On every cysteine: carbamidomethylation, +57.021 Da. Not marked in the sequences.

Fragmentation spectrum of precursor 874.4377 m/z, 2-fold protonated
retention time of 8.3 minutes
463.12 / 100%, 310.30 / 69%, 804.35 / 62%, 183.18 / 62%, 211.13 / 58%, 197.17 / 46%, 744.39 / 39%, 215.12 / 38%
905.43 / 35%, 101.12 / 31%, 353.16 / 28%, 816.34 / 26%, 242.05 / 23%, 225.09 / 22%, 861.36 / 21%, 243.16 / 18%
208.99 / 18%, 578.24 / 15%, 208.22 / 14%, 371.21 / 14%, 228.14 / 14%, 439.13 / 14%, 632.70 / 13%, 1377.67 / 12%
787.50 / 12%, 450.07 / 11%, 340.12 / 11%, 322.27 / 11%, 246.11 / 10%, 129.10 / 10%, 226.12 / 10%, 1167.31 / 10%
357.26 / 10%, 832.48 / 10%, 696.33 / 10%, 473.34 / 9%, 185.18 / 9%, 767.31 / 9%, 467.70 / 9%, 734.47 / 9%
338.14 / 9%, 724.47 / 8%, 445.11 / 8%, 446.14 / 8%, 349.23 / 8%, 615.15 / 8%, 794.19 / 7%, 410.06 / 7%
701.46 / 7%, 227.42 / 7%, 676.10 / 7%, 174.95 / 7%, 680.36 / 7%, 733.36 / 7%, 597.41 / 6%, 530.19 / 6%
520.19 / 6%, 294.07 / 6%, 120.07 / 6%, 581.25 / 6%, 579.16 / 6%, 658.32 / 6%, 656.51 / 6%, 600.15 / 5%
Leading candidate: ELQPIVYTPEDCRK, 99%
Modifications: only the fixed ones
Molecular formula: C76H122N20O25S
Calculated mass: 1746.8611 Da
Cleavages seen: 8 of 13
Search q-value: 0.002
Matched peaks:
463.12 / 100% [y3], 310.30 / 69% [?], 804.35 / 62% [y6], 183.18 / 62% [?], 211.13 / 58% [?], 197.17 / 46% [?], 744.39 / 39% [y12-H2O^2], 215.12 / 38% [a2]
905.43 / 35% [y7], 101.12 / 31% [?], 353.16 / 28% [b3-H2O], 816.34 / 26% [?], 242.05 / 23% [?], 225.09 / 22% [b2-H2O], 861.36 / 21% [?], 243.16 / 18% [b2]
208.99 / 18% [?], 578.24 / 15% [y4], 208.22 / 14% [?], 371.21 / 14% [b3], 228.14 / 14% [?], 439.13 / 14% [?], 632.70 / 13% [?], 1377.67 / 12% [y11]
787.50 / 12% [?], 450.07 / 11% [b4-H2O], 340.12 / 11% [?], 322.27 / 11% [?], 246.11 / 10% [?], 129.10 / 10% [y1-H2O], 226.12 / 10% [?], 1167.31 / 10% [?]
357.26 / 10% [?], 832.48 / 10% [?], 696.33 / 10% [?], 473.34 / 9% [?], 185.18 / 9% [?], 767.31 / 9% [?], 467.70 / 9% [?], 734.47 / 9% [?]
338.14 / 9% [?], 724.47 / 8% [?], 445.11 / 8% [?], 446.14 / 8% [?], 349.23 / 8% [?], 615.15 / 8% [?], 794.19 / 7% [?], 410.06 / 7% [?]
701.46 / 7% [?], 227.42 / 7% [?], 676.10 / 7% [?], 174.95 / 7% [?], 680.36 / 7% [b6], 733.36 / 7% [?], 597.41 / 6% [?], 530.19 / 6% [?]
520.19 / 6% [?], 294.07 / 6% [?], 120.07 / 6% [?], 581.25 / 6% [b5], 579.16 / 6% [y4 13C], 658.32 / 6% [?], 656.51 / 6% [?], 600.15 / 5% [?]

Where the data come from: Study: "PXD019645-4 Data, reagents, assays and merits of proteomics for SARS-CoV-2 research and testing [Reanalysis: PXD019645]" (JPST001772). The proteins had been digested by trypsin. Acquired on Orbitrap Fusion Lumos. Fragments were measured at unit resolution, so match them within 0.5 m/z.